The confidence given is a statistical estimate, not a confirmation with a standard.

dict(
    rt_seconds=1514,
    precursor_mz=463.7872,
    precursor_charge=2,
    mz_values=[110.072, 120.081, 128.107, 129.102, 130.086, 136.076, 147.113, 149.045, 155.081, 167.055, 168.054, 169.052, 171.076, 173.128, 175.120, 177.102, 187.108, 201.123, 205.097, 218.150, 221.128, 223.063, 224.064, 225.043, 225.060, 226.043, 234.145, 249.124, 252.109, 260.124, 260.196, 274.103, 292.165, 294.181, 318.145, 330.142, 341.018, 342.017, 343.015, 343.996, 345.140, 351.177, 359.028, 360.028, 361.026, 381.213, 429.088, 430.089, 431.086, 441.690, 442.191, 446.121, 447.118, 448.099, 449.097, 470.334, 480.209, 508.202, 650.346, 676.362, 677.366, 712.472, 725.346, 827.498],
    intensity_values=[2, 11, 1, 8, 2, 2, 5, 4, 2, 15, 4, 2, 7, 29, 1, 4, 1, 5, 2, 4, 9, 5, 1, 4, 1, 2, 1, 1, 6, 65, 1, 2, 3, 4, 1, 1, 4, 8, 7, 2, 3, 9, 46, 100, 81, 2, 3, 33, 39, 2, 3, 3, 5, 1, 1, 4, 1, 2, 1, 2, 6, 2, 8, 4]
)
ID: VDK[+114.0429]PLLK (prob. 0.90)
Mods: a diglycine remnant of ubiquitin on K3
Theoretical neutral mass: 925.5597 Da
Error: +0.2 ppm
Explained intensity: 5%
Backbone bonds with an ion: 5 of 6
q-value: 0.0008
Organism: Phaffia rhodozyma
Observed mass: 925.560 Da
Order not shown by the fragments: P4-L5
Labelled peaks: [(147.113, "y1"), (260.196, "y2"), (470.334, "y4"), (712.472, "y5"), (827.498, "y6"), (129.102, "y1-18"), (130.086, "y1-17"), (650.346, "b5-17"), (187.108, "a2")]

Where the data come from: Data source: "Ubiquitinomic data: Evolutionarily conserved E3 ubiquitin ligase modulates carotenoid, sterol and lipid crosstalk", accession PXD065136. Taxon: Phaffia rhodozyma. The study asks how the E3 ubiquitin ligase PTR1 regulates carotenoid, sterol and lipid metabolism in the astaxanthin-producing yeast Xanthophyllomyces dendrorhous. Ubiquitinated peptides from wild-type strain CBS 6938 cells were compared with those from a PTR1-disrupted mutant. Experimental condition: strain: CBS 6938; genotype: wild type; material: cells; time: 12 h culture; extract: K-ε-GG ubiquitin remnant peptide enrichment. The peptides come from proteins digested with trypsin. The spectra come from Q Exactive HF-X, and fragmentation was by HCD.